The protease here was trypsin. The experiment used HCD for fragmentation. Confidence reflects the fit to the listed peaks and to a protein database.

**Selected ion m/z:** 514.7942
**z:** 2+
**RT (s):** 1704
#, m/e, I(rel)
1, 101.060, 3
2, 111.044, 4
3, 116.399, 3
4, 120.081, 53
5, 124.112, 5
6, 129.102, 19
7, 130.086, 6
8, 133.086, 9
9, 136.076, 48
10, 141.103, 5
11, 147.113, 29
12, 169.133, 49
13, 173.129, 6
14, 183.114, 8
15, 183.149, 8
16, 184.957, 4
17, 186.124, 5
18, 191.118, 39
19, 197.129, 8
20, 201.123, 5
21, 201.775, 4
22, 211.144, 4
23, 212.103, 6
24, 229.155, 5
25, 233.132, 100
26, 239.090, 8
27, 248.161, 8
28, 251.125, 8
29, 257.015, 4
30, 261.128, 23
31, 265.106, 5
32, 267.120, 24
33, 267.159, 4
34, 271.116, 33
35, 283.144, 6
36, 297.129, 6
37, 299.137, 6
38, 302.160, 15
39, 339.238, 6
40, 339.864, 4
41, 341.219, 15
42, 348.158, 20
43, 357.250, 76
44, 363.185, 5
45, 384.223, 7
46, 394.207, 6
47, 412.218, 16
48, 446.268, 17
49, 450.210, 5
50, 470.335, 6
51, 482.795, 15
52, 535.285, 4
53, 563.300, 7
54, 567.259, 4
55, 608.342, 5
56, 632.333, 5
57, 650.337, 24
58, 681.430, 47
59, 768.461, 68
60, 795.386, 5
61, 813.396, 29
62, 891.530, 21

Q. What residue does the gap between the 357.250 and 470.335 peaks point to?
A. The spacing comes out at 113.085. That corresponds to leucine or isoleucine (L/I), residue mass 113.084.

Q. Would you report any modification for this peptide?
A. Yes - oxidation on M1.

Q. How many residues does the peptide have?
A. It contains 9 residues.

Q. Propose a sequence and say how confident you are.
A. M(ox)ISPNLPLK, 0.99

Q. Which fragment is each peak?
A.
147.113  y1 +K
357.250  y3 +PL
470.335  y4 +L
681.430  y6 +PN
341.219  y6++
768.461  y7 +S
261.128  b2 +M(ox)I
348.158  b3 +S
129.102  y1-H2O
130.086  y1-NH3
339.238  y3-H2O
197.129  b2-CH4SO
608.342  b6-CH4SO
233.132  a2
482.795  prec-CH4SO++
299.137  int. SPN
412.218  int. ISPN

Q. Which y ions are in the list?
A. y1, y3, y4, y6 and y7.

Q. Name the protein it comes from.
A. Nucleoside triphosphate transferase (CD630_02420, Q18CY2), residues 180 to 188.

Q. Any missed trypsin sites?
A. No missed sites.